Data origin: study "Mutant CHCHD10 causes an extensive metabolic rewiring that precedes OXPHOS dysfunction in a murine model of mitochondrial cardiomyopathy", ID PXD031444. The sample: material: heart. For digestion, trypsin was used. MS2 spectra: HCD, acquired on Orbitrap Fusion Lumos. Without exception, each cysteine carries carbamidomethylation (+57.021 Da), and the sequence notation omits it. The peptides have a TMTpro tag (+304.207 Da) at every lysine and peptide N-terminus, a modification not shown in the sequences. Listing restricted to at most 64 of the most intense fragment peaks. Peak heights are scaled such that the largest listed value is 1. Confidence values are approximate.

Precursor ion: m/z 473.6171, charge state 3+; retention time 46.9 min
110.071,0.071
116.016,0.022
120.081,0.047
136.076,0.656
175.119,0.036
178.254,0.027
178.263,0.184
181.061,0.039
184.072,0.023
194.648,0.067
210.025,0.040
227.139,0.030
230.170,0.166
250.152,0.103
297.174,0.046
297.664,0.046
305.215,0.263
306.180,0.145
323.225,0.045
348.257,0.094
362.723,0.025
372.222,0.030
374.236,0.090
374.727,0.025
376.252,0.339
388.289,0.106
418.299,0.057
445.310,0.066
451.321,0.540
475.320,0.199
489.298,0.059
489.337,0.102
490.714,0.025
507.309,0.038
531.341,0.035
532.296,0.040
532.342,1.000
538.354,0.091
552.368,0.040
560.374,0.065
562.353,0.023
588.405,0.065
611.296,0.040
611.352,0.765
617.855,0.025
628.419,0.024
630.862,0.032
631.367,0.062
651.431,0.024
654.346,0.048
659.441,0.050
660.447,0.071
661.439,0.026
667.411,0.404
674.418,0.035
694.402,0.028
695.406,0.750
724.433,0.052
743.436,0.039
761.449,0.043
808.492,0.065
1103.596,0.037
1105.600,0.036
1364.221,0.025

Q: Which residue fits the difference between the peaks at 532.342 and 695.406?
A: Taking the difference yields 163.064, in agreement with tyrosine (Y), residue mass 163.063.

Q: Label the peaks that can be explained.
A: b3 at 532.342, y2 at 611.352, b4 at 695.406, imm Y at 136.076, y1 at 451.321, a4 at 667.411, b1 at 376.252, whole tag at 305.215, b2 at 475.320, y2^2 at 306.180, a1 at 348.257, b5 at 808.492, y3 at 724.433, y2-17^2 at 297.664, y3^2 at 362.723

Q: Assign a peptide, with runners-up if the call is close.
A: AVGYICK (99%)

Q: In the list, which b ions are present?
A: b1, b2, b3, b4 and b5.

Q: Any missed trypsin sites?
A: Count: 0.

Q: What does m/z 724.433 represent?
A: The ion observed at m/z 724.433 is y3. It represents the last 3 residues (ICK), charge 1+.

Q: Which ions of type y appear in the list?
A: y1, y2 and y3.